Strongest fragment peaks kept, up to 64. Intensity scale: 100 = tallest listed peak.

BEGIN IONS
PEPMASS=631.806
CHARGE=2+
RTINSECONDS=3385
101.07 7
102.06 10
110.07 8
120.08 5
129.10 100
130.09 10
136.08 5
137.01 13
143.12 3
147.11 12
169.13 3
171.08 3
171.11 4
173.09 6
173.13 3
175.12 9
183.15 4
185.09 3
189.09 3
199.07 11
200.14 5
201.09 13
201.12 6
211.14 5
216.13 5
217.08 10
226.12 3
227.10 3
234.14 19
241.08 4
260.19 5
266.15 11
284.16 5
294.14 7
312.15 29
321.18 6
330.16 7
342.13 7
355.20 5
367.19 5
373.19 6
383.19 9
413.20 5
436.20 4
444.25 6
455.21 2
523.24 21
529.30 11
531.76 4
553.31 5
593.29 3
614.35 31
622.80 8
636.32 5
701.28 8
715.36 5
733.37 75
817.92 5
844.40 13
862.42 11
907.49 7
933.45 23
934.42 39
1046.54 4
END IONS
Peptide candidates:
1) ESLAQ(deam)PISDSSK - secure, 99%
Modifications: deamidation on Q5
Share of listed intensity explained: 65%
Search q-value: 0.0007
Neutral mass: 1261.597 Da
What each peak is: 129.10 = y1-18, 733.37 = y7, 312.15 = b3-18, 933.45 = y9, 523.24 = y5, 234.14 = y2, 844.40 = y8-18, 201.09 = internal AQ(deam), 147.11 = y1, 862.42 = y8, 199.07 = b2-18, 130.09 = y1-17, 102.06 = a1, 217.08 = b2, 383.19 = b4-18, 622.80 = precursor-18^2, 330.16 = b3, 321.18 = y3, 201.12 = internal SL, 173.09 = internal AQ(deam)-28, 216.13 = y2-18, 211.14 = internal PI, 367.19 = y7^2, 636.32 = y6, 413.20 = internal PISD, 715.36 = y7-18, 1046.54 = y10, 436.20 = y4, 183.15 = internal PI-28, 227.10 = internal Q(deam)P, 189.09 = a2, 173.13 = internal SL-28

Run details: Species in the dataset: Macaca mulatta and Rattus norvegicus. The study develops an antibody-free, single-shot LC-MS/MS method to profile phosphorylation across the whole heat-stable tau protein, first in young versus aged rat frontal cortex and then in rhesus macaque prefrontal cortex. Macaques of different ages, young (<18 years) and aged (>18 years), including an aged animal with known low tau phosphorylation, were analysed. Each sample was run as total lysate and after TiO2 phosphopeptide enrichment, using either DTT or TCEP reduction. Protease used: trypsin. Instrument for these spectra: Q Exactive.